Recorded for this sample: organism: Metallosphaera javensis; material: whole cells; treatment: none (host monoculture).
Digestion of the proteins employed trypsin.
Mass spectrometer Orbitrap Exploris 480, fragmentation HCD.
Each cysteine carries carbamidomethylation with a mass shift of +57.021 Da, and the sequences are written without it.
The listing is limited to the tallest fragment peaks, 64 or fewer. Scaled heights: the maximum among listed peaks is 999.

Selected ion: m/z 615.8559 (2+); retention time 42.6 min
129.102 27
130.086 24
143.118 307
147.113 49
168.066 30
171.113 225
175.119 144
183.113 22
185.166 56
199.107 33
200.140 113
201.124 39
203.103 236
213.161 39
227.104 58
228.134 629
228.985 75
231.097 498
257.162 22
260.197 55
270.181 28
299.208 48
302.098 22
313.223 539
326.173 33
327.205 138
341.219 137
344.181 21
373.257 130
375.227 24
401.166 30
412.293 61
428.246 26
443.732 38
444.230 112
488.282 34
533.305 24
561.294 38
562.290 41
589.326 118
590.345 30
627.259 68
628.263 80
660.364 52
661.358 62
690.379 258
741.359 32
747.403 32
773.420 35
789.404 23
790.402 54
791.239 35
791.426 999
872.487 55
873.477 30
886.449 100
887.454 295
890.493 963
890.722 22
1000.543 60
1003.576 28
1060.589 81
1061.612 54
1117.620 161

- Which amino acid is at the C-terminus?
  Arginine, R.

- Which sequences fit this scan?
  LGGIVTTTDVVR (secure, 99%)

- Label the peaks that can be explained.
  143.118 -> a2 | 171.113 -> b2 | 175.119 -> y1 | 183.113 -> internal VT-H2O | 185.166 -> internal IV-CO | 200.140 -> a3 | 201.124 -> internal VT | 203.103 -> internal TT | 213.161 -> internal IV | 228.134 -> b3 | 257.162 -> y2-NH3 | 270.181 -> internal GIV | 313.223 -> a4 | 327.205 -> internal GGIV | 341.219 -> b4 | 373.257 -> y3 | 488.282 -> y4 | 589.326 -> y5 | 690.379 -> y6 | 773.420 -> y7-H2O | 791.426 -> y7 | 872.487 -> y8-H2O | 890.493 -> y8 | 1003.576 -> y9 | 1117.620 -> y11

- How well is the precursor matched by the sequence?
  The calculated value is m/z 615.8563, and the resulting error is -0.6 ppm.

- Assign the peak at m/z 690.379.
  It is y6 at m/z 690.379: the last 6 residues (TTDVVR), charge 1+.